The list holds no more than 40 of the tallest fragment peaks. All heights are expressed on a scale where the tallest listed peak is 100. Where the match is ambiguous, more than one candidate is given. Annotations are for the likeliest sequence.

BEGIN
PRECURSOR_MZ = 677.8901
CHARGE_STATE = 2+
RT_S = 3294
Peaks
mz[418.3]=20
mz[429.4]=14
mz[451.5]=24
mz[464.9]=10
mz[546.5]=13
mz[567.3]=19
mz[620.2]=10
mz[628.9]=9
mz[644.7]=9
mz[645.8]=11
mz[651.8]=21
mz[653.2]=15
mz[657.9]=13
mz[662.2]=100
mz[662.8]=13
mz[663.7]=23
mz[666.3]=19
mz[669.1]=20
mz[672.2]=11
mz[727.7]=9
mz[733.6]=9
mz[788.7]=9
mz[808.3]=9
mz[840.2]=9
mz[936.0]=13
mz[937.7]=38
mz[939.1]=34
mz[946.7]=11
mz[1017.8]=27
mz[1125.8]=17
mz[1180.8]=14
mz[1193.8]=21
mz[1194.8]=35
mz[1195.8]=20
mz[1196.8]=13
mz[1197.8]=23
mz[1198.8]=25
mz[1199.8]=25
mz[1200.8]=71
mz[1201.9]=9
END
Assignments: 567.3 -> y5, 937.7 -> y8, 418.3 -> b1, 546.5 -> b2, 788.7 -> b4, 946.7 -> b6, 1017.8 -> b7, 1180.8 -> b8, 669.1 -> precursor-H2O^2
Peptide call: (+304.21)-LQELSAAYR 0.99
PTMs: a TMTpro tag on the N-terminus; Formula: C54[13C]7H100N14[15N]2O18; Theoretical neutral mass: 1353.7577 Da; Share of listed intensity explained: 21%; Bond coverage: 6 of 8; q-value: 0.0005; Protein: mRNA (2'-O-methyladenosine-N(6)-)-methyltransferase (PCIF1, Q9H4Z3); Location: 660-668; Neutral mass: 1353.766 Da; Order taken from the database: E3-L4, S5-A6

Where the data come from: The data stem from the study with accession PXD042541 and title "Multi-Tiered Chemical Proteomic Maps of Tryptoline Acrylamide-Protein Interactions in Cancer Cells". Taxon: Homo sapiens. Human cancer cells treated with alkynylated stereoprobes; labelled proteins enriched and analysed by multiplexed chemoproteomic LC-MS/MS on Orbitrap Fusion/Eclipse. Sample conditions: strain: Ramos; material: cells. The peptides result from digestion with trypsin. Ion dissociation was performed by CID. Fragment masses are of low resolution, good to about 0.5 m/z.